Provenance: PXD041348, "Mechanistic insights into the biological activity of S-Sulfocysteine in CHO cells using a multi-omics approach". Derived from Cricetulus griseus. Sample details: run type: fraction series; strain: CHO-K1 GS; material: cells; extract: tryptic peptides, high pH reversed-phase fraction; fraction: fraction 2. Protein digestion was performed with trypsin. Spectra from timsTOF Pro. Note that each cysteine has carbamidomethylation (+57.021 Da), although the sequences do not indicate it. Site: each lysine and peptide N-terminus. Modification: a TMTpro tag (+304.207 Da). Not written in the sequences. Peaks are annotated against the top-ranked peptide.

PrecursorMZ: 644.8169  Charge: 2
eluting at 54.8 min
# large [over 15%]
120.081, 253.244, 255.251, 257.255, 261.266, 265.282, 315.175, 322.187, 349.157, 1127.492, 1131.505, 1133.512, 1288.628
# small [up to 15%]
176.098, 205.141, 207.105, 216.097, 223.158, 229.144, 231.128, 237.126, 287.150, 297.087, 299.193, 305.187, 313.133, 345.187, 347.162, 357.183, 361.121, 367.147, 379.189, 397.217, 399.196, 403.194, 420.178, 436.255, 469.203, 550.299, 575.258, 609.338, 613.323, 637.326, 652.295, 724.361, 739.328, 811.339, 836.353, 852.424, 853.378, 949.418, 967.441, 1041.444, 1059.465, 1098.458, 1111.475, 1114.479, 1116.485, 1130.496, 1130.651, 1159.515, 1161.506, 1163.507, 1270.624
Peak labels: 322.187 -> y2+, 652.295 -> y5+, 739.328 -> y6+, 853.378 -> y7+, 436.255 -> b1+, 550.299 -> b2+, 637.326 -> b3+, 724.361 -> b4+, 852.424 -> b5+, 967.441 -> b6+, 836.353 -> y7-NH3+, 949.418 -> b6-H2O+, 609.338 -> a3+, 1288.628 -> parent+, 120.081 -> immonium F
Top hit: MNSSQDFR [0.90]
PTMs: only the fixed ones
Calculated mass: 1287.6202 Da
Explained intensity: 22%
Bonds covered: 6 of 7
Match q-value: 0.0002
From protein: CCAAT/enhancer binding protein zeta, opposite strand (Cebpzos, G3HX94)
Location: 34-41
Species: Cricetulus griseus